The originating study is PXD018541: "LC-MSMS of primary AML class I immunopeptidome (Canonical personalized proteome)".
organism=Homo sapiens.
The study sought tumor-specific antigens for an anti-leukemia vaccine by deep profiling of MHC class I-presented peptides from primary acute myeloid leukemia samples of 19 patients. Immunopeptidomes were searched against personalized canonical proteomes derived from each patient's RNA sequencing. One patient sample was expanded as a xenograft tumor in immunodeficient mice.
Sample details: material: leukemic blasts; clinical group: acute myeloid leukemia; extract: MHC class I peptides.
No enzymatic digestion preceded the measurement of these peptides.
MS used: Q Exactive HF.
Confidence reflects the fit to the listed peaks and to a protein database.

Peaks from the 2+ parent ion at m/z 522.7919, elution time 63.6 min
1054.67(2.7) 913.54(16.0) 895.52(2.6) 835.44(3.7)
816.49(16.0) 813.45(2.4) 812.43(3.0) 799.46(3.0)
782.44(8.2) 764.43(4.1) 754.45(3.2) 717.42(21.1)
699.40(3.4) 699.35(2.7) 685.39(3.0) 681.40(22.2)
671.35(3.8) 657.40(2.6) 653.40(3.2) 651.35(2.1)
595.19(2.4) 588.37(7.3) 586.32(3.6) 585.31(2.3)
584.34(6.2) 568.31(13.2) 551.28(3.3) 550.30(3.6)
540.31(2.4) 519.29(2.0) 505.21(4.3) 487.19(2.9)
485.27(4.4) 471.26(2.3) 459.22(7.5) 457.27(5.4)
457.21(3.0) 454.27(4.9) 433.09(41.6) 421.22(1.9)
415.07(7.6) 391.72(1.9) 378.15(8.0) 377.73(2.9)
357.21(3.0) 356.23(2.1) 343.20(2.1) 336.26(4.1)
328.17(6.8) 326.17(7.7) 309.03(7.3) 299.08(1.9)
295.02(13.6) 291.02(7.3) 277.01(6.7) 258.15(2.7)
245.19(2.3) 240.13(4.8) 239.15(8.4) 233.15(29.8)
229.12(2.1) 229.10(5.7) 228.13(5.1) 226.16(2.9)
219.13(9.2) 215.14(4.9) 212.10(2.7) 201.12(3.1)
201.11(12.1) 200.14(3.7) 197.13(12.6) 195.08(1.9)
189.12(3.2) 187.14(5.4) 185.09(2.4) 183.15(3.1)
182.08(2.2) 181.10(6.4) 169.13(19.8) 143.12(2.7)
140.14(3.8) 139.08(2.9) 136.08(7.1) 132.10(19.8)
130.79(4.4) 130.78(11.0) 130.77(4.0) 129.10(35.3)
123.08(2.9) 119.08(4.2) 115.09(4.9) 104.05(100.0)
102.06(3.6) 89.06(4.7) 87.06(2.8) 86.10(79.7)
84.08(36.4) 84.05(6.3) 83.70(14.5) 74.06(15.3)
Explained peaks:
132.10  y(1) +L
233.15  y(2) +T
588.37  y(5) +KNI
717.42  y(6) +E
816.49  y(7) +V
913.54  y(8) +P
457.27  y(8)^2
229.10  b(2) +MP
328.17  b(3) +V
457.21  b(4) +E
585.31  b(5) +K
699.35  b(6) +N
812.43  b(7) +I
215.14  y(2)-H2O
699.40  y(6)-H2O
799.46  y(7)-NH3
895.52  y(8)-H2O
201.11  a(2)
169.13  PV-CO internal
197.13  PV internal
200.14  NI-CO internal
201.12  VE-CO internal
228.13  NI internal
229.12  VE internal
240.13  EK-H2O internal
258.15  EK internal
326.17  PVE internal
356.23  KNI internal
357.21  VEK internal
454.27  PVEK internal
471.26  VEKN internal
485.27  EKNI internal
568.31  PVEKN internal
681.40  PVEKNI internal
74.06  immonium T
84.05  immonium E-H2O
84.08  immonium K-NH3
86.10  immonium L/I
87.06  immonium N
102.06  immonium E
104.05  immonium M
Proposed sequence: MPVEKNITL
Conf.: very strong, 99%
Modifications: none
Theoretical neutral mass: 1043.5685 Da
Bond coverage: 8 of 8
Protein: Embigin (EMB, Q6PCB8)
Residues: 70-78
Taxon: Homo sapiens
Order taken from the database: none